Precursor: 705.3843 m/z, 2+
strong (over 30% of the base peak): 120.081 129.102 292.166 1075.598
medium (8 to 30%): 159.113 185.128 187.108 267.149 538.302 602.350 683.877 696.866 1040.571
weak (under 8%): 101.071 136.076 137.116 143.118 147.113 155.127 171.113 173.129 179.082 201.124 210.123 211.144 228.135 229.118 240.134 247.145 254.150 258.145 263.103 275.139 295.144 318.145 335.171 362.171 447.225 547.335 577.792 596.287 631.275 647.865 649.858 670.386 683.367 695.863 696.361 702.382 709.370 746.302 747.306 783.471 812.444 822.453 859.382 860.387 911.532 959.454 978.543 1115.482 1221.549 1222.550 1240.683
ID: [Carbamyl]-YKPGVLLGFNMK [near certain]
PTMs: carbamylation on the N-terminus
Elemental formula: C66H104N16O16S
Theoretical neutral mass: 1408.7537 Da
Error: +0.3 ppm
Matched intensity: 52%
Cleavages seen: 7 of 11
Neutral mass: 1408.754 Da
Identified fragments:
immonium F: 120.081
y(1)-H2O+: 129.102
immonium Y: 136.076
y(1)+: 147.113
a(1)+: 179.082
int(PGV): 254.150
b(2)-NH3+: 318.145
b(2)+: 335.171
y(10)++: 538.302
y(5)+: 596.287
y(11)++: 602.350
prec-NH3++: 696.866
y(6)+: 709.370
y(7)+: 822.453
y(9)+: 978.543
y(10)+: 1075.598

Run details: The sample analysed here came from Homo sapiens. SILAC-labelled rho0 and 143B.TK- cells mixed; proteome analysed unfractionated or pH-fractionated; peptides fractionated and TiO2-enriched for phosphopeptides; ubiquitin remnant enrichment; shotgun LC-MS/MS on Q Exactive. The sample: material: cells; strain: 143B.TK- and its rho0 derivative (mixed); method: SILAC labelling, Q Exactive; silac mix: rho0 cells versus parental 143B.TK- cells. For digestion, trypsin was used. Note that fragmentation was by HCD.